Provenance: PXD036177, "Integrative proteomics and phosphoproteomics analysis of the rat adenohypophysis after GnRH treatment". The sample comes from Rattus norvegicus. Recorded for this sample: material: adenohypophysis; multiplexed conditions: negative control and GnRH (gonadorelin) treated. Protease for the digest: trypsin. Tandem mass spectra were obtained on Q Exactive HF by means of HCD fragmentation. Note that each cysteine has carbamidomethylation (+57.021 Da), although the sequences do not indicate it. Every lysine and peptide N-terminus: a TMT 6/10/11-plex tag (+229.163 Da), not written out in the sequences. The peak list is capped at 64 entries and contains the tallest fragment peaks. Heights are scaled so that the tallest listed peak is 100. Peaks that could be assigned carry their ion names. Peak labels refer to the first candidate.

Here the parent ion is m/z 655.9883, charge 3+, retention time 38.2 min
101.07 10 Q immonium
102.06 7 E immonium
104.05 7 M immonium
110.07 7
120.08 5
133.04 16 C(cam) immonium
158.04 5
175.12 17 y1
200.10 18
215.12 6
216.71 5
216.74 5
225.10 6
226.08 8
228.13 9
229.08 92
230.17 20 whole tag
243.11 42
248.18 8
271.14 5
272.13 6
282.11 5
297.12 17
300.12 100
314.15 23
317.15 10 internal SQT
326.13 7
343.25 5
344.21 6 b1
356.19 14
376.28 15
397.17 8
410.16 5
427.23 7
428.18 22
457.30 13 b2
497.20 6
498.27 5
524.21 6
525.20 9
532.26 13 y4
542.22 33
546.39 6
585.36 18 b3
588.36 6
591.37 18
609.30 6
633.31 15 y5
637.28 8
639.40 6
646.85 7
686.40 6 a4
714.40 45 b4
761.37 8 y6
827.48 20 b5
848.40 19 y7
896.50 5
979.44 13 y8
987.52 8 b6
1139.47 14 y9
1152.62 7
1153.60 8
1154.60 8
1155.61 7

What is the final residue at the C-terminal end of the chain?
That is arginine (R).

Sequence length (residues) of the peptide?
The peptide is 14 residues long.

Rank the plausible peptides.
NIQEICMSQTGWNR
Posterior probability: 99%